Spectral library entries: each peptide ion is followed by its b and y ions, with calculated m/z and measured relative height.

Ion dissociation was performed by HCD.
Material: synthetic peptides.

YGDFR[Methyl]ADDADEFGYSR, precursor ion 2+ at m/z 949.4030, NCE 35
175.119	11	y1
221.092	2	b2
262.151	3	y2
336.119	11	b3
482.236	7	y4
629.304	19	y5
758.347	34	y6
781.847	100	y13^2+
839.368	12	b7
873.374	6	y7
944.411	26	y8
954.395	19	b8
1059.438	16	y9
1140.459	21	b10
1174.465	14	y10
1245.502	26	y11
1269.502	8	b11
1473.592	6	b13

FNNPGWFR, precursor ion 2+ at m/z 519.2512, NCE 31
175.119	7	y1
262.119	56	b2
322.187	12	y2
331.674	25	y5^2+
376.162	11	b3
388.696	4	y6^2+
508.267	8	y3
565.288	16	y4
662.341	100	y5
776.384	40	y6
890.427	10	y7

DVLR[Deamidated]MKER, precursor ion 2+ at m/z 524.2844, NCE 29
175.119	22	y1
215.103	75	b2
304.162	18	y2
328.187	21	b3
360.695	15	y5^2+
417.237	63	y6^2+
432.257	24	y3
466.771	19	y7^2+
485.272	8	b4
563.297	100	y4
720.382	47	y5
833.466	40	y6
873.450	2	b7

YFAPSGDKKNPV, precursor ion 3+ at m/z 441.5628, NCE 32
215.139	51	y2
293.190	1	y5^2+
311.139	12	b2
329.182	4	y3
379.214	2	y7^2+
382.176	2	b3
422.730	12	y8^2+
457.277	3	y4
471.256	100	y9^2+
506.775	30	y10^2+
580.309	4	y11^2+
585.372	5	y5
700.399	2	y6
757.420	9	y7
844.452	21	y8
941.505	10	y9